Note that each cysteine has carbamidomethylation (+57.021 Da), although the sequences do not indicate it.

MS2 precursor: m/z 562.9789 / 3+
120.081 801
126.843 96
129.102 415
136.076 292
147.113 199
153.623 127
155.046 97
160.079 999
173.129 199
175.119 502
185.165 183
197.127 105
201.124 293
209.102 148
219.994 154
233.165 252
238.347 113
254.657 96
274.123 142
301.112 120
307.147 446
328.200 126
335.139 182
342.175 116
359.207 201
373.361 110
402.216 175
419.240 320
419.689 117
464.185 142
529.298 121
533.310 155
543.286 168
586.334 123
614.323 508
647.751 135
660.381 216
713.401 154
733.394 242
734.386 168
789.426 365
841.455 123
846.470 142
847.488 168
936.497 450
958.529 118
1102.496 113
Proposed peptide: KGAATNAVQIAECLIK
Chance of being right: 99%
Theoretical neutral mass: 1685.9134 Da; Intensity explained: 29%; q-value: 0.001
Peaks accounted for: b3-H2O²⁺ (120.081) | y1-H2O (129.102) | y1 (147.113) | b4 (328.200) | y4 (533.310) | b6 (543.286) | a7 (586.334) | b7 (614.323) | b8 (713.401) | y6 (733.394) | b9 (841.455) | y7 (846.470)

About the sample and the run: Experimental condition: organism: Clostridium kluyveri-dominated enrichment culture; material: cell pellet; medium: mineral medium. Digestion: trypsin. Fragmentation was carried out by HCD, with Q Exactive as the instrument.